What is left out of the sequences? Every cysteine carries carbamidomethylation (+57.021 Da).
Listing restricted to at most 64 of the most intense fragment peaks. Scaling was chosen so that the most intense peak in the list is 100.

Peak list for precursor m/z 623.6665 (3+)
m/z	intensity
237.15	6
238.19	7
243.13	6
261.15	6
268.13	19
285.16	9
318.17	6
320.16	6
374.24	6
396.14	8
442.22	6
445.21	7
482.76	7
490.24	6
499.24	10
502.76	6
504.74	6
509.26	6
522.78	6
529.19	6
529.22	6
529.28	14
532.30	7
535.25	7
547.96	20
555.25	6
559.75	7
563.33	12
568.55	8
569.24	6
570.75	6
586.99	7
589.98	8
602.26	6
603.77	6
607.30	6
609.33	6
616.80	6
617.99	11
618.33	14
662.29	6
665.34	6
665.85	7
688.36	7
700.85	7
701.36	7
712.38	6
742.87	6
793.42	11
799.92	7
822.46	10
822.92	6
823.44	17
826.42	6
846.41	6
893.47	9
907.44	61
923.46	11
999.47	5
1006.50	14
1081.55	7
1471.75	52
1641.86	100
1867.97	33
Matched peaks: 268.13 -> b3-NH3; 285.16 -> b3; 482.76 -> y9²⁺; 547.96 -> y16³⁺; 607.30 -> y5; 617.99 -> prec-NH3³⁺; 665.34 -> y12²⁺; 700.85 -> y13²⁺; 701.36 -> y13²⁺ iso1; 893.47 -> y8; 1471.75 -> y14; 1641.86 -> y16
Rank 1: NIGIAAHIDAGKTTTTER
Confidence: 90%
Mods: none
Monoisotopic mass: 1867.9752 Da
Order taken from the database: N1-I2, H7-D9, G11-T13, T14-R18

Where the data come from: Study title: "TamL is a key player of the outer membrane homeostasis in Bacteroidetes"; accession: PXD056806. In terms of species, the sample is from Flavobacterium johnsoniae. Digested with trypsin. Acquired on timsTOF Pro.